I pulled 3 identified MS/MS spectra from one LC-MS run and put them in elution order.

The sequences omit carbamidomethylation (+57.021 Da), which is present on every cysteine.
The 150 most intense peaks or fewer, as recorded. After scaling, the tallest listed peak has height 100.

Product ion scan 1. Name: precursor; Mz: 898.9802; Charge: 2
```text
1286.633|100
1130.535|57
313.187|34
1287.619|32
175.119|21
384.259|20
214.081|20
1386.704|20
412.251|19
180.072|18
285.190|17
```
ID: VAAGLVGVTEETTTGVHR
ID confidence: 90%
PTMs: none | Error: +1.7 ppm | Cleavages seen: 5 of 17 | Neutral mass: 1795.946 Da
Peak identities: 175.12 (y1) | 1130.54 (y10) | 1286.63 (y12) | 412.25 (b5) | 1386.70 (b15) | 384.26 (a5) | 313.19 (int AAGL)

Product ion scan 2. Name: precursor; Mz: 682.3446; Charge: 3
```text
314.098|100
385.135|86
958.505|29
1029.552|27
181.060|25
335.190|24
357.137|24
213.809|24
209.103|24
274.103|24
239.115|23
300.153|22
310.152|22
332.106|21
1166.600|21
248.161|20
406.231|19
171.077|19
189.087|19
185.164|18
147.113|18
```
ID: ESDAIVYTHAGPEVAVASTK
ID confidence: 90%
PTMs: none | Error: +0.3 ppm | Cleavages seen: 8 of 19 | Neutral mass: 2044.012 Da
Peak identities: 147.11 (y1) | 248.16 (y2) | 335.19 (y3) | 406.23 (y4) | 958.51 (y10) | 1029.55 (y11) | 1166.60 (y12) | 332.11 (b3) | 314.10 (b3-H2O) | 385.14 (b4-H2O) | 189.09 (a2) | 209.10 (int HA) | 274.10 (int SDA) | 300.15 (int DAI) | 310.15 (int THA)

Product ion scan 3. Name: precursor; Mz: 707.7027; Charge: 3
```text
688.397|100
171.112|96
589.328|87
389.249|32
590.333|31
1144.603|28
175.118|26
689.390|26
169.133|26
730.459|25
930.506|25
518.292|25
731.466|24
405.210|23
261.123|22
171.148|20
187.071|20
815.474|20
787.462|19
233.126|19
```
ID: VGFTPVGETPYGEVVAETRI
ID confidence: 90%
PTMs: none | Error: +3.4 ppm | Cleavages seen: 6 of 19 | Neutral mass: 2120.086 Da
Peak identities: 389.25 (y3) | 518.29 (y4) | 589.33 (y5) | 688.40 (y6) | 787.46 (y7) | 405.21 (b4) | 171.11 (int VA) | 187.07 (int GE) | 233.13 (int PY-CO) | 261.12 (int PY) | 590.33 (y5 isotope)

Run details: Sample organism: Microbacterium sp. LEw-1055. Recorded for this sample: strain: Viu22. The proteins underwent trypsin digestion. The instrument used was Q Exactive HF.